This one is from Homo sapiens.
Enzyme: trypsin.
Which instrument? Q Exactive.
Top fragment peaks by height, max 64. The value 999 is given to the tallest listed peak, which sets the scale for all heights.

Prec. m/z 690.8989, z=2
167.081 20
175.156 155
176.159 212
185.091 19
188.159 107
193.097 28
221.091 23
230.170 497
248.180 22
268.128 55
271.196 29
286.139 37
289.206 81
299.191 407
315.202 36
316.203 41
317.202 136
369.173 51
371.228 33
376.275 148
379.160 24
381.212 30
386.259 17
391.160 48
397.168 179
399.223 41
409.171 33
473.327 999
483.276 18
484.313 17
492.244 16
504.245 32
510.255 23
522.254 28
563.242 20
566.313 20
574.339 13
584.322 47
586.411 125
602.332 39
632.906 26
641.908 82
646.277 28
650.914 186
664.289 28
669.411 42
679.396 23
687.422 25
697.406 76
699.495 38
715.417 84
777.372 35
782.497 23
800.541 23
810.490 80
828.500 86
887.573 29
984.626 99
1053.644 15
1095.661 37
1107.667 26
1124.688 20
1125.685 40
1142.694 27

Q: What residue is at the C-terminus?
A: The residue is lysine (K).

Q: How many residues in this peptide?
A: The peptide is 8 residues long.

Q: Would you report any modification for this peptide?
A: Yes, the peptide is modified: a TMT 6/10/11-plex tag on the N-terminus, phosphorylation on S1 and a TMT 6/10/11-plex tag on K8.

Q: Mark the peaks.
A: 167.081 is PS-H2O internal, 185.091 is PS internal, 230.170 is tag ion, 268.128 is PST-H2O internal, 286.139 is PST internal, 369.173 is a1, 376.275 is y1, 397.168 is b1, 399.223 is PSTL internal, 473.327 is y2, 483.276 is b3-H3PO4, 563.242 is b3-H2O, 584.322 is b4-H3PO4, 586.411 is y3, 641.908 is precursor-H3PO4++, 664.289 is b4-H2O, 697.406 is b5-H3PO4, 699.495 is y4, 777.372 is b5-H2O, 800.541 is y5, 810.490 is b6-H3PO4, 887.573 is y6, 984.626 is y7

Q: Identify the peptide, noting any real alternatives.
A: (tmt)-S(ph)PSTLLPK(tmt) (99%)

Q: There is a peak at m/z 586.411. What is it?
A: m/z 586.411 is labelled y3, which refers to the last 3 residues (LPK), charge 1+.

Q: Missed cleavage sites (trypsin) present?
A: No missed cleavages.